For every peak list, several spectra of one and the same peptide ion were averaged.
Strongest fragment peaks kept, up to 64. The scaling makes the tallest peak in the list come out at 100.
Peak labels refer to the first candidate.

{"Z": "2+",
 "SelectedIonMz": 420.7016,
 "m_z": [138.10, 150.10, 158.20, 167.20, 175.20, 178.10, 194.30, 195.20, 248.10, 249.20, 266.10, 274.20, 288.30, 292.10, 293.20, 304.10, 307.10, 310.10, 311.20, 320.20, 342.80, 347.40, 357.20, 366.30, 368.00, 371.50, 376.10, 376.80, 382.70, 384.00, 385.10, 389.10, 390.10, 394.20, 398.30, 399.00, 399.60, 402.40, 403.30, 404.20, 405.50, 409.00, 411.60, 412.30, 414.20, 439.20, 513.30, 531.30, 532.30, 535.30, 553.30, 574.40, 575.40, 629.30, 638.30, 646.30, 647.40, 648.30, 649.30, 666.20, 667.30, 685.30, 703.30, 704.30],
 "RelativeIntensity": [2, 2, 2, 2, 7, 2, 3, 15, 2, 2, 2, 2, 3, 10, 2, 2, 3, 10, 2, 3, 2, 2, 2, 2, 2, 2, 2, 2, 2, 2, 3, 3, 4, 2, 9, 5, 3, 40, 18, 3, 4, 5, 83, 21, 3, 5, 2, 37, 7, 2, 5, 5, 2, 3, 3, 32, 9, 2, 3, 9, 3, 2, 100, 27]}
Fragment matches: a2 (167.20), y1 (175.20), b2 (195.20), y2 (288.30), b3-H2O (292.10), b3 (310.10), y3 (402.40), precursor-H2O++ (411.60), b4 (439.20), y4-H2O (513.30), y4 (531.30), y4 isotope (532.30), b5 (553.30), y5-NH3 (629.30), y5 (646.30), y5 isotope (647.40), b6-NH3 (649.30), b6 (666.20), b6 isotope (667.30), y6 (703.30), y6 isotope (704.30)
Best candidate: HGDENIR
How sure: 99%
PTMs: none; Formula: C33H53N13O13; Theoretical neutral mass: 839.3886 Da; Explained intensity: 74%; From protein: Mitochondrial acidic protein mam33 (SPBC776.07, O94675); Position in protein: 104-110; Taxon: Schizosaccharomyces pombe

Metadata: The material is from Schizosaccharomyces pombe. Fragmentation mode: CID. Fragments were measured at unit resolution, so match them within 0.5 m/z.